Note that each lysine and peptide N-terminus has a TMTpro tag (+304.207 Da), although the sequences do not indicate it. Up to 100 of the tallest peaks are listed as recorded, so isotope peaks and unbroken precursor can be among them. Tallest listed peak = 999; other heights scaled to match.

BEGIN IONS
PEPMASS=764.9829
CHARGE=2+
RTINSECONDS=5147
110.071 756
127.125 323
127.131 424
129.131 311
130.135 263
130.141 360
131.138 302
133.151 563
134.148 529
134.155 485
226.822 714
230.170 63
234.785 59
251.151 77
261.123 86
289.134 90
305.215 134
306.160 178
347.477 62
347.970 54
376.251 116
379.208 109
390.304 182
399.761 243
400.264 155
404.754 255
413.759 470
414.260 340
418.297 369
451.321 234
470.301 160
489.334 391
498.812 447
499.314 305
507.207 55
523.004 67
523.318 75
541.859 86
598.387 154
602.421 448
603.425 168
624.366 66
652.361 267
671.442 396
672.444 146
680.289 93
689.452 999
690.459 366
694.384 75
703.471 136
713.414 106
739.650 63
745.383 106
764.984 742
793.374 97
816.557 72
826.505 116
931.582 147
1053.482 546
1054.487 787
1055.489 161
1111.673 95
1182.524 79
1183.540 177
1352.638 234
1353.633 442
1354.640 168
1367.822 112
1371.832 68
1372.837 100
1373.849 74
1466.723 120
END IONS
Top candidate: ITLAIDFK
ID confidence: fairly high, 95%
Molecular formula: C60[13C]14H123N11[15N]4O18
Theoretical neutral mass: 1527.9522 Da
Backbone bonds with an ion: 5 of 7
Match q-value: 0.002
Species: Bdellovibrio bacteriovorus
Neutral mass: 1527.951 Da
Order not shown by the fragments: T2-A4
Interpreted peaks:
- 764.98: parent++
- 133.15: tag reporter
- 134.15: tag reporter
- 134.16: tag reporter
- 413.76: y(4)++
- 127.13: tag reporter
- 418.30: b(1)
- 130.14: tag reporter
- 414.26: y(4)++ isotope
- 127.13: tag reporter
- 129.13: tag reporter
- 131.14: tag reporter
- 130.14: tag reporter
- 404.75: y(4)-H2O++
- 451.32: y(1)
- 390.30: a(1)
- 598.39: y(2)
- 931.58: b(6)
- 703.47: b(4)
- 305.22: intact tag
- 826.51: y(4)
- 713.41: y(3)
- 1111.67: y(7)
- 816.56: b(5)

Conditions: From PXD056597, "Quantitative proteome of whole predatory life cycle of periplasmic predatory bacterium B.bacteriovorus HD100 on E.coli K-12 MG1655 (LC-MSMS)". Source species: Bdellovibrio bacteriovorus HD100. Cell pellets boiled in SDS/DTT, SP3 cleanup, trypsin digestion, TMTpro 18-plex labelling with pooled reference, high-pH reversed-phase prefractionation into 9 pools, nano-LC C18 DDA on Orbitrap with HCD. Sample details: strain: HD100 and K-12 MG1655; material: cell pellet; genotype: wild type; medium: Ca/HEPES buffer. Digested with trypsin. Spectra were acquired on Orbitrap Fusion Lumos.